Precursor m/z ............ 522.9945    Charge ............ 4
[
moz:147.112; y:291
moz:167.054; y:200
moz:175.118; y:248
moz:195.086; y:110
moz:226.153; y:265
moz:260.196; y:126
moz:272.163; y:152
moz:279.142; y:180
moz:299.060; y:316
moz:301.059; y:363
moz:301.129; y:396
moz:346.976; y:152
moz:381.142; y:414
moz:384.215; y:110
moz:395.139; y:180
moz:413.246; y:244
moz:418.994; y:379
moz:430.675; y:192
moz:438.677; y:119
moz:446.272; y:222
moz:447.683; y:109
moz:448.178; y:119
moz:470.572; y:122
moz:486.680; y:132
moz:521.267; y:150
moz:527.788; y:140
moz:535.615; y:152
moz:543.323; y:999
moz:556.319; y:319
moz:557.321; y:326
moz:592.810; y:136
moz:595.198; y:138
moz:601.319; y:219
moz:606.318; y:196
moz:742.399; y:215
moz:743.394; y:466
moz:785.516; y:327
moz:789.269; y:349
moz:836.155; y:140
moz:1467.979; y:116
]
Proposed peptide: C(+39.99)EGHQGHVFNDGPKPTGLR - moderate, 65% or none of these - very weak, 35%
Identified fragments: 175.12: y1, 446.27: y4, 543.32: y5, 272.16: y5++, 413.25: y8++, 527.79: y10++, 601.32: y11++, 606.32: y17+++, 595.20: b5, 789.27: b7, 395.14: b7++, 592.81: y11-NH3++

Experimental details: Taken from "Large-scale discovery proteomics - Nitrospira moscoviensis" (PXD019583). The sample originates from Nitrospira moscoviensis. Sample conditions: run type: fraction series; strain: M-1; genome: NZ_CP011801.1; material: cells; medium: NOB mineral salts medium with nitrite; setting: membrane bioreactor, steady state; extract: soluble protein fraction, high pH reversed-phase fractionated; fraction: high pH fraction 5. The proteins underwent trypsin digestion. Instrument: Q Exactive.